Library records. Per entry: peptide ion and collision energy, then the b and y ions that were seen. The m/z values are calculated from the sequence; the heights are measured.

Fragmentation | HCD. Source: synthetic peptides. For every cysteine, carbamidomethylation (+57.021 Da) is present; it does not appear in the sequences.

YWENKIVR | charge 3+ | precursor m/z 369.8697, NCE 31
387.271 (rel. 100) y3
274.187 (rel. 87) y2
629.409 (rel. 73) y5
175.119 (rel. 62) y1
758.452 (rel. 62) y6
515.366 (rel. 36) y4
472.769 (rel. 14) y7++
315.208 (rel. 11) y5++
258.187 (rel. 9) y4++
350.150 (rel. 9) b2
379.730 (rel. 8) y6++

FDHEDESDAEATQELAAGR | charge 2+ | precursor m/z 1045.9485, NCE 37
400.162 (rel. 100) b3
1116.564 (rel. 92) y11
916.485 (rel. 60) y9
1045.527 (rel. 60) y10
1318.623 (rel. 60) y13
1562.693 (rel. 51) y15
1447.666 (rel. 44) y14
487.299 (rel. 36) y5
374.215 (rel. 35) y4
644.231 (rel. 34) b5
845.448 (rel. 33) y8
1231.591 (rel. 32) y12
1691.735 (rel. 31) y16
175.119 (rel. 29) y1
529.204 (rel. 29) b4
303.178 (rel. 24) y3
773.274 (rel. 21) b6
232.140 (rel. 17) y2
616.341 (rel. 17) y6
914.901 (rel. 14) y17++
975.333 (rel. 14) b8
744.400 (rel. 13) y7
1175.412 (rel. 8) b10
1604.598 (rel. 6) b14

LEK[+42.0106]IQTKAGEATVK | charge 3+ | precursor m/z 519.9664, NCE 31
658.383 (rel. 100) y12++
722.904 (rel. 72) y13++
573.330 (rel. 29) y11++
675.367 (rel. 27) y7
413.239 (rel. 22) b3
243.134 (rel. 15) b2
904.510 (rel. 14) y9
147.113 (rel. 13) y1
604.330 (rel. 13) y6
1032.568 (rel. 11) y10
516.788 (rel. 10) y10++
803.462 (rel. 8) y8
246.181 (rel. 7) y2
418.266 (rel. 7) y4
1145.652 (rel. 5) y11
402.235 (rel. 4) y8++
452.759 (rel. 4) y9++
526.324 (rel. 4) b4
347.229 (rel. 3) y3
547.309 (rel. 2) y5
654.382 (rel. 2) b5
606.335 (rel. 1) b11++
755.430 (rel. 1) b6

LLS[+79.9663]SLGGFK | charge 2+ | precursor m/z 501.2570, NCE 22
775.339 (rel. 100) y7
227.175 (rel. 41) b2
444.715 (rel. 18) y8++
888.423 (rel. 17) y8
608.340 (rel. 12) y6
408.224 (rel. 11) y4
394.174 (rel. 8) b3
521.308 (rel. 5) y5
147.113 (rel. 4) y1
351.203 (rel. 3) y3
294.181 (rel. 2) y2
855.401 (rel. 2) b8
594.290 (rel. 1) b5